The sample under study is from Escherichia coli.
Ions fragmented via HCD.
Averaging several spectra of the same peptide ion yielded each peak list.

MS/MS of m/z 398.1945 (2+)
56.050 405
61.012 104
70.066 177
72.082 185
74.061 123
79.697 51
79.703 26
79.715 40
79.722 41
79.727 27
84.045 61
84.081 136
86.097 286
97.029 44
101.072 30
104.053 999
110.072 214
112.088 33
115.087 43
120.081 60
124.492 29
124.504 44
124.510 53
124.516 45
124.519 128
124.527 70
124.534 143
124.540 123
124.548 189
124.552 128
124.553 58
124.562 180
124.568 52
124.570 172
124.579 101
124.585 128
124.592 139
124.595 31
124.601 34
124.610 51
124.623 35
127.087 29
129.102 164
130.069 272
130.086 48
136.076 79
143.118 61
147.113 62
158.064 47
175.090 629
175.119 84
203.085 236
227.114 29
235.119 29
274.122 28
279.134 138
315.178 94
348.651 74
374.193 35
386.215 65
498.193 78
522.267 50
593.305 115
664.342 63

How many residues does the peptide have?
Its length is 7 residues.

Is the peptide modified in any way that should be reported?
No, there is none to report.

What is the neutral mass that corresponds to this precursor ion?
Neutral mass = 2 × (m/z − 1.00728) = 794.374 Da.

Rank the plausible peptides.
1. MAASRPY (98%)

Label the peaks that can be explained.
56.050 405 unassigned
61.012 104 unassigned
70.066 177 imm P
72.082 185 unassigned
74.061 123 unassigned
79.697 51 unassigned
79.703 26 unassigned
79.715 40 unassigned
79.722 41 unassigned
79.727 27 unassigned
84.045 61 unassigned
84.081 136 unassigned
86.097 286 unassigned
97.029 44 unassigned
101.072 30 unassigned
104.053 999 imm M
110.072 214 unassigned
112.088 33 imm R-NH3
115.087 43 unassigned
120.081 60 unassigned
124.492 29 unassigned
124.504 44 unassigned
124.510 53 unassigned
124.516 45 unassigned
124.519 128 unassigned
124.527 70 unassigned
124.534 143 unassigned
124.540 123 unassigned
124.548 189 unassigned
124.552 128 unassigned
124.553 58 unassigned
124.562 180 unassigned
124.568 52 unassigned
124.570 172 unassigned
124.579 101 unassigned
124.585 128 unassigned
124.592 139 unassigned
124.595 31 unassigned
124.601 34 unassigned
124.610 51 unassigned
124.623 35 unassigned
127.087 29 unassigned
129.102 164 unassigned
130.069 272 unassigned
130.086 48 unassigned
136.076 79 imm Y
143.118 61 unassigned
147.113 62 unassigned
158.064 47 unassigned
175.090 629 a2
175.119 84 unassigned
203.085 236 b2
227.114 29 unassigned
235.119 29 unassigned
274.122 28 b3
279.134 138 y2
315.178 94 ASR internal
348.651 74 unassigned
374.193 35 unassigned
386.215 65 AASR internal
498.193 78 unassigned
522.267 50 y4
593.305 115 y5
664.342 63 y6

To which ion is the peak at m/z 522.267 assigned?
m/z 522.267 is y4: the last 4 residues (SRPY), charge 1+.